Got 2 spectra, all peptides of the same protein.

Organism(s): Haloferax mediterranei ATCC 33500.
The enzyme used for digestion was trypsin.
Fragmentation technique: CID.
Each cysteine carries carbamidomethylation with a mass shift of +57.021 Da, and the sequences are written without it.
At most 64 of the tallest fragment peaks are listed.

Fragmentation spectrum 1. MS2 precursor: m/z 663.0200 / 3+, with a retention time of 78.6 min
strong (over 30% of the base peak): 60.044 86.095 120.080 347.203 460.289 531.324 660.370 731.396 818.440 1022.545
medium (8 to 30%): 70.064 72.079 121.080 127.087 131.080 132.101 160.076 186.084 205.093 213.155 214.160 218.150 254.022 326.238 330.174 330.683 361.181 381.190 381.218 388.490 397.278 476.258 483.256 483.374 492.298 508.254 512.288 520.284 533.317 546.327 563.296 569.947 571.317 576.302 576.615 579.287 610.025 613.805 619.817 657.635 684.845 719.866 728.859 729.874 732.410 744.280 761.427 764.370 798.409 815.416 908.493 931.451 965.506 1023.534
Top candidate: IGAPHSVVFGGFSAEALATR
P(correct): 99%
What each peak is:
347.203: y3
460.289: y4
531.324: y5
660.370: y6
330.683: y6²⁺
731.396: y7
818.440: y8
613.805: y12²⁺
476.258: b5
563.296: b6
761.427: b8
381.218: b8²⁺
908.493: b9
965.506: b10
483.256: b10²⁺
1022.545: b11
728.859: b15²⁺
764.370: b16²⁺
330.174: y3-NH3
576.302: b12-H2O²⁺
619.817: b13-H2O²⁺
719.866: b15-H2O²⁺
520.284: int. PHSVV
60.044: S immonium
70.064: P immonium
72.079: V immonium
86.095: L/I immonium
120.080: F immonium

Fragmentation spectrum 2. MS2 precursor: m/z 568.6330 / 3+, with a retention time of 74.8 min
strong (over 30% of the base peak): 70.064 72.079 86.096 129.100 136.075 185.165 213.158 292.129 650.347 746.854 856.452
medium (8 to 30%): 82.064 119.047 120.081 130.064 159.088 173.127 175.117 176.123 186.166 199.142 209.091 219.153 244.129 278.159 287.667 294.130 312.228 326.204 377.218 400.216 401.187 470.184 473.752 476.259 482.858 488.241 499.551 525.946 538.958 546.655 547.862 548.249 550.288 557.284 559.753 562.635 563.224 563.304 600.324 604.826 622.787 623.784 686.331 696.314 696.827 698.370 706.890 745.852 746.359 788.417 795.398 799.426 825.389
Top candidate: AGYLTVDKPWPGMLR
P(correct): 90%
What each peak is:
175.117: y1
476.259: y4
856.452: y7
550.288: y9²⁺
650.347: y11²⁺
706.890: y12²⁺
788.417: y13²⁺
525.946: y13³⁺
292.129: b3
698.370: y12-NH3²⁺
488.241: b5-H2O
557.284: b10-H2O²⁺
562.635: parent-H2O³⁺
244.129: int. DK
70.064: P immonium
72.079: V immonium
86.096: L/I immonium
136.075: Y immonium

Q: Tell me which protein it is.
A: Acetate--CoA ligase (acs, I3R2Y1).

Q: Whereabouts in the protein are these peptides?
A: IGAPHSVVFGGFSAEALATR (160-179), AGYLTVDKPWPGMLR (468-482).

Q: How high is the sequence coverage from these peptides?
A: 5% coverage, from 35 of 662 residues.